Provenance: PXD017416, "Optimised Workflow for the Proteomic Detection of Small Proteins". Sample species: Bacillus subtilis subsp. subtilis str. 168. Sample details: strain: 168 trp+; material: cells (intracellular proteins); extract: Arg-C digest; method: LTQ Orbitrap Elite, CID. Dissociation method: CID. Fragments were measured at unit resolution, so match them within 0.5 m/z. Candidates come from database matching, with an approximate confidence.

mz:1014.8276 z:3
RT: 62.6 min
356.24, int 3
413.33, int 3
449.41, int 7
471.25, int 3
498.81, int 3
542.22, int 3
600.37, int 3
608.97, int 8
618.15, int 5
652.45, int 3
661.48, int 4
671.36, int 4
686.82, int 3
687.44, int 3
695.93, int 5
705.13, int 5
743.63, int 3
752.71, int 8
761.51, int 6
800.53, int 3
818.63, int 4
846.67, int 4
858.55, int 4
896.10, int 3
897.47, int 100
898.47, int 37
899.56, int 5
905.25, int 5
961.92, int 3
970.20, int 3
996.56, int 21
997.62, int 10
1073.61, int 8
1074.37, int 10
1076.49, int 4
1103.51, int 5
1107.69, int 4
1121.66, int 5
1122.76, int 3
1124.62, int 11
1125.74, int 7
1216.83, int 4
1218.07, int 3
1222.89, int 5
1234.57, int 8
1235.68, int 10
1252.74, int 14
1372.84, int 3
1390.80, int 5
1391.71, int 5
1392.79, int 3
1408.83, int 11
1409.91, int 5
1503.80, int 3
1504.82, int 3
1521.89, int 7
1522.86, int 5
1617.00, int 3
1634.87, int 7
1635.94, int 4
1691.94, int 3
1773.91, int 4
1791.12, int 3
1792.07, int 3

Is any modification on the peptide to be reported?
Yes, this peptide has cyclisation to pyroglutamate on the N-terminus.

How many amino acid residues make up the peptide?
Length: 26 residues.

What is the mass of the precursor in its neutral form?
3041.461 Da, i.e. (m/z − 1.00728) × 3.

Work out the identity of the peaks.
y3 413.33, y4 542.22, y5 671.36, y6 800.53, y7 897.47, y7 2+ 449.41, y8 996.56, y8 2+ 498.81, y9 1124.62, y10 1252.74, y16 2+ 905.25, y17 2+ 961.92, y19 2+ 1076.49, b3 356.24, b4 471.25, b5 600.37, b9 1121.66, b10 1234.57, b11 2+ 661.48, b15 1691.94, b15 2+ 846.67, b19 2+ 1073.61, y9-NH3 1107.69, y10-NH3 1235.68, b9-H2O 1103.51, b10-H2O 2+ 608.97, b13-H2O 2+ or y13-H2O 2+ 752.71, y12 or b12 1408.83, y7 M+1 898.47, y8 M+1 997.62, b9 M+1 1122.76, y9 M+1 1125.74

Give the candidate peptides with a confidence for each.
[Gln->pyro-Glu]-QLMDEYEKTLSSIIGVQQVPEEETHR
Match confidence: 99%
Runners-up: none found

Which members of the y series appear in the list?
y3, y4, y5, y6, y7, y8, y9, y10, y16, y17 and y19.